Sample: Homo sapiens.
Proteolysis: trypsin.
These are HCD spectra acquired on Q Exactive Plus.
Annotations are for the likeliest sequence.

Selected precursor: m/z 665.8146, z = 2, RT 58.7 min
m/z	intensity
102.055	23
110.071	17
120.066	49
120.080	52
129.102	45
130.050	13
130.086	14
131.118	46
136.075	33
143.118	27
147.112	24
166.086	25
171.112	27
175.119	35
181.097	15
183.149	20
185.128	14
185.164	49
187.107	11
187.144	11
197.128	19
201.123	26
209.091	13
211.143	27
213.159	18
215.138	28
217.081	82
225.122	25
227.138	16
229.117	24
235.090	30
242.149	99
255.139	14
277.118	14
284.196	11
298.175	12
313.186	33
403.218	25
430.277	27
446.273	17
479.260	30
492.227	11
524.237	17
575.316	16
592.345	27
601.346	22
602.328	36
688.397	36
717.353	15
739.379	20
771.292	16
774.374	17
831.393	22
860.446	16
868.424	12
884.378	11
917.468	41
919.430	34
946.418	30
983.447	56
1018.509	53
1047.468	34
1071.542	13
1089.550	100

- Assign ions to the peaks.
  y1 +T 120.066, y2 +D 235.090, b2 +VI 213.159, b4 +EH 479.260, b5 +I 592.345, b6 +M[Oxidation] 739.379, b7 +E 868.424, b8 +D 983.447, b8^2 492.227, y1-H2O 102.055, y2-H2O 217.081, a2 185.164, imm. H 110.071

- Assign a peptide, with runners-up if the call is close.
  VIEHIM[Oxidation]EDLDT
Probability: 99%

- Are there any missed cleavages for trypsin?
  It has none.

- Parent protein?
  Protein S100-A9 (S100A9, P06702), residues 58 to 68.